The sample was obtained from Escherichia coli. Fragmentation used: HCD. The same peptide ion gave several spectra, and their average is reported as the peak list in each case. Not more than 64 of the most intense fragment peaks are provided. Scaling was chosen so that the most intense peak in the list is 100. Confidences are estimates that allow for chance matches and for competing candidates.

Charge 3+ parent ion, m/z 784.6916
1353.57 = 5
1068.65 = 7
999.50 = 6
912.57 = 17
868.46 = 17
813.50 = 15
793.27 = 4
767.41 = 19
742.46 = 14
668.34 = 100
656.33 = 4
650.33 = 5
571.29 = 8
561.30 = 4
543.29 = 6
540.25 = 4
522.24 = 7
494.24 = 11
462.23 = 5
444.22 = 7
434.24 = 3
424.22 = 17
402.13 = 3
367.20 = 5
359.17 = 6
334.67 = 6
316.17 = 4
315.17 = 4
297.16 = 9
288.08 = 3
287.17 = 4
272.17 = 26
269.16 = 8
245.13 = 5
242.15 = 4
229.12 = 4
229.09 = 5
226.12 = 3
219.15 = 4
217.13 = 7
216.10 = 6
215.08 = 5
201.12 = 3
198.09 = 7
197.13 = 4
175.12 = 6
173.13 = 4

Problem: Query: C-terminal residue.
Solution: K (lysine).

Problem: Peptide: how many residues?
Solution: 22 residues in total.

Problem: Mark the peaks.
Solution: 668.34 y6+ | 767.41 y7+ | 868.46 y8+ | 424.22 y4+ | 297.16 b4-H2O+ | 571.29 y5+ | 444.22 b5-H2O+ | 522.24 internal-PFGGY | 217.13 internal-PF-CO | 198.09 b3-H2O+ | 999.50 y9+ | 216.10 b3+ | 359.17 internal-PFGG | 543.29 b6-H2O+ | 334.67 y6++ | 367.20 y3+ | 245.13 internal-PF | 462.23 b5+ | 229.09 internal-NN | 1353.57 b13+ | 173.13 internal-TV-CO | 197.13 internal-VP | 315.17 b4+ | 561.30 b6+ | 287.17 a4+ | 434.24 a5+ | 288.08 internal-DGD | 201.12 internal-TV | 402.13 internal-NDGD

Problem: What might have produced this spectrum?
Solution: {"AGSVFVNNYNDGDMTVPFGGYK": "99%"}